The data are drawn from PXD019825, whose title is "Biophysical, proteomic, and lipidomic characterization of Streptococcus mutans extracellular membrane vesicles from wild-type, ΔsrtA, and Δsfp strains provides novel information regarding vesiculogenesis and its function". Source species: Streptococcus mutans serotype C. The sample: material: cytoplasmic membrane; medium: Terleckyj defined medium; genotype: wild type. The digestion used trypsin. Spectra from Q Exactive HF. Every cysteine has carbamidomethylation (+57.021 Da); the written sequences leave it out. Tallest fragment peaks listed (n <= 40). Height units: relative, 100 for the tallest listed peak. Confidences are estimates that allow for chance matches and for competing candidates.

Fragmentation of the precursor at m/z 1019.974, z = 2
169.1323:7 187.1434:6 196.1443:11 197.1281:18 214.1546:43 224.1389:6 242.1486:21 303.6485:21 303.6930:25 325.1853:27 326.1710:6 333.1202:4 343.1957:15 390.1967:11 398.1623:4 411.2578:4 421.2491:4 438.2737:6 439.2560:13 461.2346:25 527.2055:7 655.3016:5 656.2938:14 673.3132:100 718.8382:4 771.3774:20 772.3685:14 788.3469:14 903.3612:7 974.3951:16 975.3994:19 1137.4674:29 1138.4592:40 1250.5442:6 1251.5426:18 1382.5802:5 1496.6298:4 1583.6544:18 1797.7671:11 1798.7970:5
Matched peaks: 390.1967 y3 +NEK | 461.2346 y4 +A | 673.3132 y6 +PD | 788.3469 y7 +D | 903.3612 y8 +D | 974.3951 y9 +A | 1137.4674 y10 +Y | 1250.5442 y11 +I | 1496.6298 y13 +N(+0.98)M | 1583.6544 y14 +S | 1797.7671 y16 +TI | 242.1486 b2 +QI | 343.1957 b3 +T | 655.3016 y6-H2O | 656.2938 y6-NH3 | 224.1389 b2-H2O | 325.1853 b3-H2O | 326.1710 b3-NH3 | 438.2737 b4-H2O | 439.2560 b4-NH3 | 771.3774 b7-H2O | 214.1546 a2 | 398.1623 internal PDAN | 527.2055 internal PDANE | 975.3994 y9 isotope
What it could be:
- QITISN(+0.98)MIYADDPDANEK [0.65]